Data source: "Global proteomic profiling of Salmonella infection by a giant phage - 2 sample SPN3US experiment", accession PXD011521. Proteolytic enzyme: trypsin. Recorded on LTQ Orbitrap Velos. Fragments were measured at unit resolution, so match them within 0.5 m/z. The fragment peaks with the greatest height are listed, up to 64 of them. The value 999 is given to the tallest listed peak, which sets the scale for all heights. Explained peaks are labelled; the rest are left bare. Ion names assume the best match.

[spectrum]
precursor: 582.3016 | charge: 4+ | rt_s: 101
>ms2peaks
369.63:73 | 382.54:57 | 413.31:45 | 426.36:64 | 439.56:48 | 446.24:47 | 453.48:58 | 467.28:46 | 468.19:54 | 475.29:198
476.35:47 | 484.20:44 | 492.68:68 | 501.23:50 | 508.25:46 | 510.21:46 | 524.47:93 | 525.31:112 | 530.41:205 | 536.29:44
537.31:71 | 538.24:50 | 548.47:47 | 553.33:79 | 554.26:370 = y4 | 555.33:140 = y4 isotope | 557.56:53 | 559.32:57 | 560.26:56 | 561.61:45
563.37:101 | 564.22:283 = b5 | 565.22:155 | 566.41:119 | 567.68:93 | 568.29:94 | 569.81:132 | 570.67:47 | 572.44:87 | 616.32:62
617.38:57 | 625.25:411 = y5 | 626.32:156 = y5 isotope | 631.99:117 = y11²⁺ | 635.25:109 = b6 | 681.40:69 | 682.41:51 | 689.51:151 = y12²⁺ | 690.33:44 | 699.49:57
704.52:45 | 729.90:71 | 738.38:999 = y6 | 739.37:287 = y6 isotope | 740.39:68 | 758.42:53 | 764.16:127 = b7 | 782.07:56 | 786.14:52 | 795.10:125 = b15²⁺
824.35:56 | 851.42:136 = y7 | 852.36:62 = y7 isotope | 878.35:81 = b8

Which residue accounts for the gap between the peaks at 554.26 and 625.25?
Taking the difference yields 70.99, in agreement with alanine (A), residue mass 71.04.

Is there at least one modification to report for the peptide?
No.

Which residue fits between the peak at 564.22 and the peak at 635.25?
The observed gap, 71.03, agrees with the residue mass of alanine (A), 71.04.

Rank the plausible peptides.
ITDAYAENADIANLLLAPYFK [99%]

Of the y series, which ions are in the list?
y4, y5, y6, y7, y11 and y12.